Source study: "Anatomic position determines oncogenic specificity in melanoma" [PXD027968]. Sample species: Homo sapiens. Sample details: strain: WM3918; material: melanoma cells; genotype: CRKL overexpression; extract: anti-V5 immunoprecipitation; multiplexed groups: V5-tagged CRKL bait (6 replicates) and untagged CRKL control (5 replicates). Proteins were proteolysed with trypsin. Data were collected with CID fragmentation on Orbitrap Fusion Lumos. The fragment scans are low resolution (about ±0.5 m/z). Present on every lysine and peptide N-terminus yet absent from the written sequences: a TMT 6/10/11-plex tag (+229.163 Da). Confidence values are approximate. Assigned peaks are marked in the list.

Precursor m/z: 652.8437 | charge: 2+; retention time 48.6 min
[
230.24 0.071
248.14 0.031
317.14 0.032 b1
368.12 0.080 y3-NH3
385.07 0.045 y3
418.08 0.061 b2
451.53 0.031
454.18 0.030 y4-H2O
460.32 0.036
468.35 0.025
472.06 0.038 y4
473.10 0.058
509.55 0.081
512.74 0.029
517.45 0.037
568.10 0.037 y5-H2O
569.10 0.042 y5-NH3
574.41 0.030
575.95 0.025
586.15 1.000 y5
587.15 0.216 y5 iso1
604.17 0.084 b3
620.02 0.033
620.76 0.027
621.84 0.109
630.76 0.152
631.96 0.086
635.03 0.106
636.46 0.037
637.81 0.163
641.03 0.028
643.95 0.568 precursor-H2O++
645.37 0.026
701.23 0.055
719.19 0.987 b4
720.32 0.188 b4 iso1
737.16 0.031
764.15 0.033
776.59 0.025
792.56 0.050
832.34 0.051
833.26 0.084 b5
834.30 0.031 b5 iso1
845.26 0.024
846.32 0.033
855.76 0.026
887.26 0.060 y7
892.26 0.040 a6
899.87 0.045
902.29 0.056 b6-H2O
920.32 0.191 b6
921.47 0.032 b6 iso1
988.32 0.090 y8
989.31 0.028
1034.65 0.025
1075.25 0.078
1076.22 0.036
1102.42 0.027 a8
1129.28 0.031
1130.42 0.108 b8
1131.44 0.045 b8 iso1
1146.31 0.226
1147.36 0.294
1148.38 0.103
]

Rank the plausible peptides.
STWDNSPLR
Assignment confidence: firm, 99%

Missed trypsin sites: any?
None.